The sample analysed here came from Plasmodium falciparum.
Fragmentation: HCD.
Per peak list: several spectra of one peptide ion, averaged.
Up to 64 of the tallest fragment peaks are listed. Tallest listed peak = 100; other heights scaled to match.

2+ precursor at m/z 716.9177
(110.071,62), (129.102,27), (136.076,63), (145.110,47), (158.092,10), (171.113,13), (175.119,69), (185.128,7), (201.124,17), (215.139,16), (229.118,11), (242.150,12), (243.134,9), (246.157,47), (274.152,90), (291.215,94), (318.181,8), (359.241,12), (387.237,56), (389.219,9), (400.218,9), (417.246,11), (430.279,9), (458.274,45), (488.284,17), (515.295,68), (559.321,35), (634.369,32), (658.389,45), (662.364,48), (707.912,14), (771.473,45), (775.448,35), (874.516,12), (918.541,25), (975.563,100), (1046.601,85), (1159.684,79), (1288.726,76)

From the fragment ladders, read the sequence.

The precursor is at m/z 716.9177, its charge is 2+, and its neutral mass is 1431.821 Da.

y series, C-terminal residue first, counted from water plus a proton (19.018):
y1 175.119: +156.101 = R
y3 417.246: +242.127 = perhaps E + L/I (order unknown)
y4 488.284: +71.038 = A
y5 559.321: +71.037 = A
y6 658.389: +99.068 = V
y7 771.473: +113.084 = L/I
y8 918.541: +147.068 = F
y9 975.563: +57.022 = G
y10 1046.601: +71.038 = A
y11 1159.684: +113.083 = L/I
The last y ion falls 273.14 short of MH+, which corresponds to E with the terminal +144.10

b ions, from the N-terminus, starting at a proton (1.007):
b1 274.152: +273.145 = E with the terminal +144.10
b2 387.237: +113.085 = L/I
b3 458.274: +71.037 = A
b4 515.295: +57.021 = G
b5 662.364: +147.069 = F
b6 775.448: +113.084 = L/I
b7 874.516: +99.068 = V

Result: (itraq4)-ELAGFLVAA[gap 242.127]R, incomplete where a mass is shown. Mass does not tell L from I, so L stands for either.

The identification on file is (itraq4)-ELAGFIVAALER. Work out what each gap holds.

- LE: calculated 242.127, observed 242.127
Whole peptide: calculated 1431.821 Da, measured 1431.821.

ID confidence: almost certain, 99%
Fragment matches:
145.110: tag ion
158.092: y1-NH3
171.113: int. VA
175.119: y1
185.128: int. LA
215.139: int. LE-CO
242.150: int. LAG
243.134: int. LE
246.157: a1
274.152: b1
318.181: int. GFI
359.241: a2
387.237: b2
389.219: int. LAGF
400.218: y3-NH3
417.246: y3
430.279: a3
458.274: b3
488.284: y4
515.295: b4
559.321: y5
634.369: a5
658.389: y6
662.364: b5
707.912: p-H2O^2
771.473: y7
775.448: b6
874.516: b7
918.541: y8
975.563: y9
1046.601: y10
1159.684: y11